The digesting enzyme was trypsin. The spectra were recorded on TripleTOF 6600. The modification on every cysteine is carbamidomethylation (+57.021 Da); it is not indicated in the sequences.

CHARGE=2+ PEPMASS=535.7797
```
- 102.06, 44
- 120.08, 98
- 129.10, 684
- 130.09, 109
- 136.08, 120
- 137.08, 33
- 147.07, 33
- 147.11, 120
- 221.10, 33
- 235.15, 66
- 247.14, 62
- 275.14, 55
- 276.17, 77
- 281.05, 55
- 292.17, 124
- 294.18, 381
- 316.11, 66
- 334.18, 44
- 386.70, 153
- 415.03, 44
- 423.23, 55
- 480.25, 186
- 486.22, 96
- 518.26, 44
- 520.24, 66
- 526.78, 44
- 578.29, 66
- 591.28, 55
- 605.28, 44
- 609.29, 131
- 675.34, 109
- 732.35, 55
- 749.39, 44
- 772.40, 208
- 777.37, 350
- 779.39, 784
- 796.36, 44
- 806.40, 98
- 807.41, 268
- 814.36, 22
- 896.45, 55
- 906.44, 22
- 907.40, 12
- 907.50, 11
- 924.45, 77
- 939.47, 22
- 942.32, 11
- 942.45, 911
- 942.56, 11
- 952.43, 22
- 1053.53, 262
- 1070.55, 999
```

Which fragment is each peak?
1070.55 -> precursor, 942.45 -> y8, 779.39 -> y7, 129.10 -> y1-H2O, 294.18 -> y2, 777.37 -> b7, 480.25 -> y4, 609.29 -> y5, 292.17 -> b2, 136.08 -> imm. Y, 147.11 -> y1, 130.09 -> y1-NH3, 120.08 -> imm. F, 276.17 -> y2-H2O, 924.45 -> b8, 316.11 -> internal EGE, 591.28 -> y5-H2O, 275.14 -> b2-NH3, 423.23 -> y3, 896.45 -> a8, 102.06 -> imm. E, 334.18 -> internal YGL, 526.78 -> precursor-H2O^2+, 906.44 -> b8-H2O

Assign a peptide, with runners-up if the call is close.
KYGLEGEFK
Est. probability: 99%